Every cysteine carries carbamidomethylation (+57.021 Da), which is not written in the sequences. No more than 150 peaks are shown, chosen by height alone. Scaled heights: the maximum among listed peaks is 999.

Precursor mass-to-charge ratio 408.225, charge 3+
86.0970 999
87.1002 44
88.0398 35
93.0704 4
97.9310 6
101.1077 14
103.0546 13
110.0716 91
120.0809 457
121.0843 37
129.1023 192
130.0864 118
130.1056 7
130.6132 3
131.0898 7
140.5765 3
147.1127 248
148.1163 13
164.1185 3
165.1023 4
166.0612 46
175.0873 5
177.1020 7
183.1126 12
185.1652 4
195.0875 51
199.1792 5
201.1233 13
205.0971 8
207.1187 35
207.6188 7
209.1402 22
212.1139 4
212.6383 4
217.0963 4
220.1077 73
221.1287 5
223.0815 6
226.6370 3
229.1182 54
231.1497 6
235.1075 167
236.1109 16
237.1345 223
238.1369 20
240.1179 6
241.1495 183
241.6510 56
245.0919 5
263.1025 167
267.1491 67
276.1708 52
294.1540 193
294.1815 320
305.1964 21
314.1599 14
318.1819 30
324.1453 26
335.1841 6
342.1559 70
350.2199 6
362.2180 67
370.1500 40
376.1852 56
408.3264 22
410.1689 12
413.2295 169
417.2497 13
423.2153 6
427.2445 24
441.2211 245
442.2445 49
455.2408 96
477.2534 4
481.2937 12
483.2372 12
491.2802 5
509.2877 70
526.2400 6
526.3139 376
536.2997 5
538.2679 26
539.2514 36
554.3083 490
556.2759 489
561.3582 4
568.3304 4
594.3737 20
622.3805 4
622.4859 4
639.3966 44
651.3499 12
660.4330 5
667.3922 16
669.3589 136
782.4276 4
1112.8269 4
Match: VHGFLLDFFK
Probability correct: 0.99
Close rivals: none in contention
Modifications: none | Calculated monoisotopic mass: 1221.6546 Da | Bond coverage: 8 of 9 | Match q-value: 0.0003 | Species: Nematostella vectensis | Residues the ladder does not order: V1-H2
Assignments:
147.1127 y(1)
294.1815 y(2)
221.1287 y(3)^2
556.2759 y(4)
669.3589 y(5)
335.1841 y(5)^2
237.1345 b(2)
294.1540 b(3)
441.2211 b(4)
554.3083 b(5)
667.3922 b(6)
129.1023 y(1)-H2O
130.0864 y(1)-NH3
276.1708 y(2)-H2O
538.2679 y(4)-H2O
539.2514 y(4)-NH3
651.3499 y(5)-H2O
423.2153 b(4)-H2O
536.2997 b(5)-H2O
209.1402 a(2)
413.2295 a(4)
526.3139 a(5)
639.3966 a(6)
177.1020 internal GF-CO
195.0875 internal HG
201.1233 internal LD-CO
205.0971 internal GF
229.1182 internal LD
235.1075 internal DF-CO
263.1025 internal DF
318.1819 internal GFL
342.1559 internal HGF
376.1852 internal LDF
410.1689 internal DFF
455.2408 internal HGFL
86.0970 imm. L/I
88.0398 imm. D
101.1077 imm. K
110.0716 imm. H
120.0809 imm. F
87.1002 imm. L/I M+1
121.0843 imm. F M+1
130.1056 y(1)-H2O M+1
131.0898 y(1)-NH3 M+1
148.1163 y(1) M+1
236.1109 internal DF-CO M+1
238.1369 b(2) M+1

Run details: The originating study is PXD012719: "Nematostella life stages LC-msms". Taxon: Nematostella vectensis. Enzyme used for proteolysis: trypsin. Tandem mass spectra were obtained on Q Exactive. Peaks come from MaxQuant's processed lists, in which most multiply charged fragments are given as 1+.